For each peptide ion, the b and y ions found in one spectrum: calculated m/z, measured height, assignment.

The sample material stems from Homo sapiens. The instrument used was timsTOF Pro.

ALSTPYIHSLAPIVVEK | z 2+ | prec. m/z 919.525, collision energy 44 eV
373.208 / 552 <b4> | 375.224 / 418 <y3>
474.292 / 500 <y4> | 684.429 / 1000 <y6>
755.466 / 379 <y7> | 868.550 / 203 <y8>
883.467 / 172 <b8> | 955.582 / 129 <y9>
970.499 / 168 <b9> | 1083.583 / 263 <b10>
1092.641 / 47 <y10> | 1154.620 / 138 <b11>
1463.826 / 82 <b14> | 1465.841 / 108 <y13>

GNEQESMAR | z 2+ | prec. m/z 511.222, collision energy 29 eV
301.114 / 673 <b3> | 377.197 / 240 <y3>
464.229 / 613 <y4> | 593.271 / 1000 <y5>
645.247 / 707 <b6> | 721.330 / 460 <y6>
850.372 / 333 <y7>

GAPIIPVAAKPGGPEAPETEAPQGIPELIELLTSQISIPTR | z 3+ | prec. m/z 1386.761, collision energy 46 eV
452.287 / 522 <b5> | 486.303 / 1000 <y4>
686.420 / 1000 <y6> | 1002.558 / 957 <y9>
1175.126 / 739 <b25^2>

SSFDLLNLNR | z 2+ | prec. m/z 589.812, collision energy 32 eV
516.289 / 910 <y4> | 550.251 / 1000 <b5>
629.373 / 910 <y5> | 742.457 / 460 <y6>
857.484 / 760 <y7> | 1004.552 / 630 <y8>

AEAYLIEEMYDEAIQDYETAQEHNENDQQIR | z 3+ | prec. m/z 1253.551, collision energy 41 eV
416.262 / 160 <y3> | 548.271 / 716 <b5>
661.356 / 361 <b6> | 790.398 / 1000 <b7>
856.385 / 314 <y14^2> | 919.441 / 624 <b8>
937.917 / 423 <y15^2> | 1050.481 / 283 <b9>
1059.460 / 335 <y17^2> | 1116.002 / 778 <y18^2>
1213.545 / 242 <b10> | 1273.555 / 376 <y21^2>
1282.577 / 366 <y10> | 1355.087 / 330 <y22^2>
1420.607 / 351 <y23^2> | 1528.651 / 206 <b13>
1550.654 / 459 <b26^2> | 1608.167 / 376 <b27^2>

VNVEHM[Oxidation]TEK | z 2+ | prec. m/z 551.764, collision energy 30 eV
442.230 / 773 <b4> | 524.238 / 945 <y4>
579.289 / 927 <b5> | 661.297 / 1000 <y5>
726.324 / 655 <b6> | 790.340 / 618 <y6>
1003.451 / 900 <y8>

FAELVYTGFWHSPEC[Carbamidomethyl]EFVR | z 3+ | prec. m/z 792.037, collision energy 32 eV
219.113 / 419 <b2> | 348.155 / 756 <b3>
421.256 / 180 <y3> | 461.239 / 454 <b4>
550.298 / 218 <y4> | 560.308 / 1000 <b5>
580.761 / 552 <y9^2> | 673.801 / 263 <y10^2>
676.327 / 252 <b11^2> | 723.371 / 294 <b6>
747.335 / 231 <y11^2> | 768.370 / 300 <b13^2>
775.846 / 263 <y12^2> | 824.419 / 143 <b7>
826.370 / 340 <y13^2> | 839.372 / 143 <y6>
907.901 / 645 <y14^2> | 936.424 / 379 <y7>
957.436 / 491 <y15^2> | 1013.978 / 401 <y16^2>
1023.456 / 401 <y8> | 1078.499 / 281 <y17^2>
1114.017 / 687 <y18^2> | 1160.515 / 202 <y9>
1346.595 / 162 <y10>

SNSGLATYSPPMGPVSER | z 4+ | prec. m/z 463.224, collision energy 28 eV
485.245 / 919 <y9^2> | 610.292 / 977 <y11^2>
631.305 / 1000 <b7> | 881.400 / 930 <b9>

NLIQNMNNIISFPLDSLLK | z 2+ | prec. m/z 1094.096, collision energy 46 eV
341.218 / 513 <b3> | 373.281 / 912 <y3>
469.277 / 584 <b4> | 583.320 / 1000 <b5>
714.360 / 460 <b6> | 785.477 / 903 <y7>
828.403 / 602 <b7> | 932.545 / 779 <y8>
942.446 / 743 <b8> | 1019.577 / 646 <y9>
1055.530 / 89 <b9> | 1132.661 / 221 <y10>
1168.614 / 575 <b10> | 1245.745 / 690 <y11>
1255.646 / 407 <b11>

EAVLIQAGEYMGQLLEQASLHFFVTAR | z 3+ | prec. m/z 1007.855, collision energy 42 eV
300.155 / 580 <b3> | 347.204 / 753 <y3>
413.239 / 600 <b4> | 526.324 / 767 <b5>
654.382 / 493 <b6> | 703.365 / 927 <y12^2>
725.419 / 527 <b7> | 877.468 / 193 <y7>
880.478 / 727 <y15^2> | 908.989 / 480 <y16^2>
911.483 / 147 <b9> | 990.552 / 887 <y8>
1056.041 / 580 <y18^2> | 1077.584 / 353 <y9>
1149.073 / 413 <y20^2> | 1184.591 / 1000 <y21^2>
1248.621 / 680 <y22^2> | 1262.609 / 293 <b12>